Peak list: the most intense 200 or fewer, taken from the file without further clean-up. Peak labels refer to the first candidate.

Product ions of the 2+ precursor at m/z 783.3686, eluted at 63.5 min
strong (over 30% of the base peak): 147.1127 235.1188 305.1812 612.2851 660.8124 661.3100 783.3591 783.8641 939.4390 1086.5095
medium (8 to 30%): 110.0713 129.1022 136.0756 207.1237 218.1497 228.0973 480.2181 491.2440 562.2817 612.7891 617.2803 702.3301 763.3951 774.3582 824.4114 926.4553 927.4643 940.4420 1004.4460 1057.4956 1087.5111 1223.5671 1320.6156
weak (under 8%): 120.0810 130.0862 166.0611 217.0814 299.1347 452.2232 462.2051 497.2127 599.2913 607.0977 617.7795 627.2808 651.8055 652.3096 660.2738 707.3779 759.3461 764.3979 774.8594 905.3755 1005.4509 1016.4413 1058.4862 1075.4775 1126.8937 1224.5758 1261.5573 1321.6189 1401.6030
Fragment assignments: [(147.1127, "y1"), (218.1497, "y2"), (305.1812, "y3"), (491.2440, "y5"), (562.2817, "y6"), (824.4114, "y8"), (939.4390, "y9"), (1086.5095, "y10"), (1223.5671, "y11"), (612.2851, "y11^2"), (1320.6156, "y12"), (660.8124, "y12^2"), (480.2181, "b5"), (627.2808, "b6"), (905.3755, "b8"), (1004.4460, "b9"), (1075.4775, "b10"), (1261.5573, "b12"), (129.1022, "y1-H2O"), (130.0862, "y1-NH3"), (651.8055, "y12-H2O^2"), (702.3301, "y13-H2O^2"), (228.0973, "b3-H2O"), (462.2051, "b5-H2O"), (1401.6030, "b14-H2O"), (452.2232, "a5"), (599.2913, "a6"), (774.3582, "precursor-H2O^2"), (783.3591, "precursor^2"), (207.1237, "int PH-CO"), (217.0814, "int ES"), (235.1188, "int PH"), (497.2127, "int PHFD"), (660.2738, "int PHFDY"), (759.3461, "int PHFDYV"), (110.0713, "H immonium"), (120.0810, "F immonium"), (136.0756, "Y immonium"), (612.7891, "y11^2 M+1"), (652.3096, "y12-H2O^2 M+1"), (661.3100, "y12^2 M+1"), (774.8594, "precursor-H2O^2 M+1"), (783.8641, "precursor^2 M+1"), (940.4420, "y9 M+1"), (1005.4509, "b9 M+1"), (1087.5111, "y10 M+1"), (1224.5758, "y11 M+1"), (1321.6189, "y12 M+1")]
First choice: GSTPHFDYVAGESAK [high, 99%]
Modified residues: none
Molecular formula: C69H100N18O24
Monoisotopic mass: 1564.7158 Da
Precursor mass error: +4.4 ppm
Share of listed intensity explained: 89%
Bonds covered: 11 of 14
Precursor neutral mass: 1564.723 Da
Order not fixed by the main ion series: G1-T3, G11-E12

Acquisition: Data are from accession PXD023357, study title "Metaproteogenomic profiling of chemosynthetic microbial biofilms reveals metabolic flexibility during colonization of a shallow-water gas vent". Protease: trypsin.